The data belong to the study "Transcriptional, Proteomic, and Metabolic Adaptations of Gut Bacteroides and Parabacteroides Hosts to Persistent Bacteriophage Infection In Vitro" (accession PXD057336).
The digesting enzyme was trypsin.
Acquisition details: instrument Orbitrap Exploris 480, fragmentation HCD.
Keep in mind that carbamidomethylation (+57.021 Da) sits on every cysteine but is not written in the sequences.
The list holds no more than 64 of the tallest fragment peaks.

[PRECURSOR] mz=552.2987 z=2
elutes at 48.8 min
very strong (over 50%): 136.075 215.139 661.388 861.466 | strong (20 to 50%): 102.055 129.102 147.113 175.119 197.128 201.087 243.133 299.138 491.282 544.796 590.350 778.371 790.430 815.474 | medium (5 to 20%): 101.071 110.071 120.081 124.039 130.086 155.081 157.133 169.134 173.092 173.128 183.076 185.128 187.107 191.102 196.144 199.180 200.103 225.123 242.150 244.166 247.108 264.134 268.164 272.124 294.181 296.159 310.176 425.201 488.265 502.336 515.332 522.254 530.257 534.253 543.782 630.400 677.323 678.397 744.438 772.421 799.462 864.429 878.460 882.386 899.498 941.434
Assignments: 102.055 (a1), 129.102 (y1-H2O), 130.086 (y1-NH3), 147.113 (y1), 215.139 (a2), 225.123 (b2-H2O), 243.133 (b2), 272.124 (AEA internal), 296.159 (b3-H2O), 425.201 (b4-H2O), 491.282 (y5), 543.782 (parent-NH3^2), 590.350 (y6), 661.388 (y7), 772.421 (y8-H2O), 790.430 (y8), 861.466 (y9)
Ranking:
  ELAEAVGSTVK (prob. 99%)
Mods: none
Monoisotopic mass: 1102.5870 Da
Precursor error: -3.8 ppm
Intensity explained: 42%
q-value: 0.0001
Protein: Polyribonucleotide nucleotidyltransferase (pnp, A0A6N2RIY3)
Position in protein: 222-232
Protein's organism: Bacteroides intestinalis
Neutral mass: 1102.583 Da